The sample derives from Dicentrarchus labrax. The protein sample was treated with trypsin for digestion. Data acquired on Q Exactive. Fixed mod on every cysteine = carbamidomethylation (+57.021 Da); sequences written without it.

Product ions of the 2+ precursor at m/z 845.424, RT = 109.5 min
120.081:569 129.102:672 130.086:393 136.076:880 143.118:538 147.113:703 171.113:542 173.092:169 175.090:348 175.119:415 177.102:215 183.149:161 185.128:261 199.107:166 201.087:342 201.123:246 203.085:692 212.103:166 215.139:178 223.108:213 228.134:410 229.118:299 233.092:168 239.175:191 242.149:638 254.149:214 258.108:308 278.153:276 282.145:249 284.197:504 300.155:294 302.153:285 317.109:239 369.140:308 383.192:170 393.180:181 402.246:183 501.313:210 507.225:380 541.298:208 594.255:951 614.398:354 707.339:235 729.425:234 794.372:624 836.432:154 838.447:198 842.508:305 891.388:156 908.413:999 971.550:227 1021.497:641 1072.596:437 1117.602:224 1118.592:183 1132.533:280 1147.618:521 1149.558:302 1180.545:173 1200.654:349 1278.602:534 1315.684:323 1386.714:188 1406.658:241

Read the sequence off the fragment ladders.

Precursor m/z 845.424 at 2+ works out to 1688.833 Da neutral mass.

y series, C-terminal end first, starting from the mass of water plus a proton (19.018):
y1 147.113: +128.095 = K
y2 278.153: +131.040 = M
y3 393.180: +115.027 = D
y4 507.225: +114.045 = N
y5 594.255: +87.030 = S
y6 707.339: +113.084 = L/I
y7 794.372: +87.033 = S
y8 908.413: +114.041 = N
y9 1021.497: +113.084 = L/I
y10 1149.558: +128.061 = Q
y11 1278.602: +129.044 = E
y12 1406.658: +128.056 = Q
Difference between MH+ and the last y ion: 283.18 = a gap (residues unknown)

b ladder as read from the N-terminus, with a proton (1.007) as the base:
b2 171.113: +170.106 = maybe A + V, or G + L/I; order not shown
b3 284.197: +113.084 = L/I
b5 541.298: +257.101 = maybe A + W, or C(+57.02) + P, or E + Q; order not shown

Sequence with mass gaps: <170.106>LQEQLNSLSNDMK. Read L as L or I.

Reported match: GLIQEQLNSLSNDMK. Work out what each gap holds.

170.106 = GL (calculated 170.106)
Its calculated mass is 1688.840 Da, and the precursor gives 1688.833.

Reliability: 99%
Fragment annotation: y1-H2O (129.102), y1-NH3 (130.086), a2 (143.118), y1 (147.113), b2 (171.113), y2 (278.153), b3 (284.197), internal-SND (317.109), y3 (393.180), y4 (507.225), b5 (541.298), y5 (594.255), y6 (707.339), y7 (794.372), y8-NH3 (891.388), y8 (908.413), y9 (1021.497), y10-NH3 (1132.533), y10 (1149.558), y11 (1278.602), y12 (1406.658)